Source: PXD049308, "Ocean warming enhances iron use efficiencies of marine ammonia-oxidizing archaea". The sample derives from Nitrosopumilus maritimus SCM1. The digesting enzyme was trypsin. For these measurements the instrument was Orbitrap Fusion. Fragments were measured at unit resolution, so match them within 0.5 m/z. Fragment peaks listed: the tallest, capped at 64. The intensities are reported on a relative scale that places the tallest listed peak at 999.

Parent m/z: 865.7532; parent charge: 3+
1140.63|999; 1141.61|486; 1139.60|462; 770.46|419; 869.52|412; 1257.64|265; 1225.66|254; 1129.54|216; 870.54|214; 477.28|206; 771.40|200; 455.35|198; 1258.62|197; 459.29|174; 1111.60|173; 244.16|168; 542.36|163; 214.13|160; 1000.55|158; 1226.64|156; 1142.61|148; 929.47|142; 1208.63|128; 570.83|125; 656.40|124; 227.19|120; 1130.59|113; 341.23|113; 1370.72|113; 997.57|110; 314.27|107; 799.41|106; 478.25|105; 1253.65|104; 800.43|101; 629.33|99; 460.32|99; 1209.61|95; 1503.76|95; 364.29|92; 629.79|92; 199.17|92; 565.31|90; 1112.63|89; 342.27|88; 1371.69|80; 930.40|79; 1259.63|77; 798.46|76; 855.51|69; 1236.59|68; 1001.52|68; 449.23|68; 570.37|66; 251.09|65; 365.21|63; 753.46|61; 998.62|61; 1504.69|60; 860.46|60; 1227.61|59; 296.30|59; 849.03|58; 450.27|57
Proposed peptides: {"VNVSNHFMAEQINNQVNNSPNPK": "99%"}
Formula: C109H171N35O37S
Precursor error: +3.2 ppm
Bonds covered: 14 of 22
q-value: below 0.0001
Protein: MIP18 family-like domain-containing protein (Nmar_0262, A9A330)
Location: 93-115
Organism: Nitrosopumilus maritimus
Neutral mass: 2594.238 Da
Fragment assignments: 244.16 (y2), 455.35 (y4), 542.36 (y5), 656.40 (y6), 770.46 (y7), 869.52 (y8), 997.57 (y9), 1111.60 (y10), 1225.66 (y11), 214.13 (b2), 929.47 (b8), 1000.55 (b9), 1129.54 (b10), 565.31 (b10^2), 1257.64 (b11), 629.33 (b11^2), 1370.72 (b12), 227.19 (y2-NH3), 341.23 (y3-NH3), 753.46 (y7-NH3), 1208.63 (y11-NH3), 296.30 (b3-NH3), 771.40 (y7 13C), 870.54 (y8 13C), 930.40 (b8 13C), 998.62 (y9 13C), 1001.52 (b9 13C), 1112.63 (y10 13C), 1130.59 (b10 13C), 1209.61 (y11-NH3 13C), 1226.64 (y11 13C), 1258.62 (b11 13C), 1371.69 (b12 13C)